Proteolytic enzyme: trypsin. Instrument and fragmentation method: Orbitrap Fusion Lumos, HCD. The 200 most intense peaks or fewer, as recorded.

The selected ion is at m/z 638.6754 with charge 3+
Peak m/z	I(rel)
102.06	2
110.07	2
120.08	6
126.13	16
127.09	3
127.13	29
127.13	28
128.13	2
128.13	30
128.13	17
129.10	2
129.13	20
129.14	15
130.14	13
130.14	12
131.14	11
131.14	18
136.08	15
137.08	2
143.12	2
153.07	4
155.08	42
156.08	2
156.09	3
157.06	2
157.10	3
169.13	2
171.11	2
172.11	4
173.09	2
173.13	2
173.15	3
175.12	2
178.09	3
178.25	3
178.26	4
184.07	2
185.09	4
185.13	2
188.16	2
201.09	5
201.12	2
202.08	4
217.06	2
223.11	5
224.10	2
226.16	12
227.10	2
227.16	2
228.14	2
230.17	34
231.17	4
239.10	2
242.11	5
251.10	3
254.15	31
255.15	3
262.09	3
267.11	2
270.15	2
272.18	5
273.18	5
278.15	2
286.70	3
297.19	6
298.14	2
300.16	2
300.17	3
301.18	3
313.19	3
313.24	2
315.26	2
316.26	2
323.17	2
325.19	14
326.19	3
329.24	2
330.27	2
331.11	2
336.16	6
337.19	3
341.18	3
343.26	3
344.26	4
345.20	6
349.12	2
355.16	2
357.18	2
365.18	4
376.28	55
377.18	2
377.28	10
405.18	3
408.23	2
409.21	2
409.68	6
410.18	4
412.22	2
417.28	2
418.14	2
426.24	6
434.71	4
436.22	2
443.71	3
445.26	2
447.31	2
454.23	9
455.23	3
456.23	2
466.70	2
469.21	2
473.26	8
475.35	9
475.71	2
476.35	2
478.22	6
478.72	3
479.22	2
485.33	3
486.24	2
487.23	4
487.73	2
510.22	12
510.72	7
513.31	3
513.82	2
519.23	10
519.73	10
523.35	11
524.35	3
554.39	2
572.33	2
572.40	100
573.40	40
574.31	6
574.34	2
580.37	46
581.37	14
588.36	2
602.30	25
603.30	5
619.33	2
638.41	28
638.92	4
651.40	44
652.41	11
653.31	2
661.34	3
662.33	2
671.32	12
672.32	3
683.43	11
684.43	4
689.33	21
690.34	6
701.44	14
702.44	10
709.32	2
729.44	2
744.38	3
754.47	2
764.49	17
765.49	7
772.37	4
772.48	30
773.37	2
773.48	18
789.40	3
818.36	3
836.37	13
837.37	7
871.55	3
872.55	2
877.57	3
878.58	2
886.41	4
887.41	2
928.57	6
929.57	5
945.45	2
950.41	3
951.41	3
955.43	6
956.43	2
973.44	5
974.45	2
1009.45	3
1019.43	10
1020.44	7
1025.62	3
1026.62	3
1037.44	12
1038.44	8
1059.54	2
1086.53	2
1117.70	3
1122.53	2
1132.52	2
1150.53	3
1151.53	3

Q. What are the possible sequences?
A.
  (tmt)-DQESM(ox)NSLLAGFK(tmt) (prob. 99%)

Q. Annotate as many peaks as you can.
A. 102.06 (imm. E); 120.08 (imm. F); 126.13 (reporter); 127.13 (reporter); 127.13 (reporter); 128.13 (reporter); 128.13 (reporter); 128.13 (reporter); 129.13 (reporter); 129.14 (reporter); 130.14 (reporter); 130.14 (reporter); 131.14 (reporter); 131.14 (reporter); 230.17 (whole tag); 231.17 (whole tag M+1); 331.11 (int SM(ox)N-H2O); 345.20 (b(1)); 349.12 (int SM(ox)N); 376.28 (y(1)); 377.28 (y(1) M+1); 445.26 (a(2)); 456.23 (b(2)-NH3); 473.26 (b(2)); 523.35 (y(2)); 524.35 (y(2) M+1); 574.31 (a(3)); 580.37 (y(3)); 581.37 (y(3) M+1); 602.30 (b(3)); 603.30 (b(3) M+1); 651.40 (y(4)); 652.41 (y(4) M+1); 661.34 (a(4)); 671.32 (b(4)-H2O); 672.32 (b(4)-H2O M+1); 689.33 (b(4)); 690.34 (b(4) M+1); 764.49 (y(5)); 765.49 (y(5) M+1); 772.37 (b(5)-CH4SO); 773.37 (b(5)-CH4SO M+1); 818.36 (b(5)-H2O); 836.37 (b(5)); 837.37 (b(5) M+1); 877.57 (y(6)); 878.58 (y(6) M+1); 886.41 (b(6)-CH4SO); 887.41 (b(6)-CH4SO M+1); 950.41 (b(6)); 951.41 (b(6) M+1); 973.44 (b(7)-CH4SO); 974.45 (b(7)-CH4SO M+1); 1009.45 (a(7)); 1019.43 (b(7)-H2O); 1020.44 (b(7)-H2O M+1); 1037.44 (b(7)); 1038.44 (b(7) M+1); 1086.53 (b(8)-CH4SO); 1122.53 (a(8)); 1132.52 (b(8)-H2O); 1150.53 (b(8)); 1151.53 (b(8) M+1)

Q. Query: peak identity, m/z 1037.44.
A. The ion b(7) gives the peak at m/z 1037.44; it corresponds to the first 7 residues (DQESMNS), charge 1+.

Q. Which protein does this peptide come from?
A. Aminotransferase (Dhaf_1309, B8G247), residues 360 to 372.

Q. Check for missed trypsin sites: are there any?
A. Zero missed sites.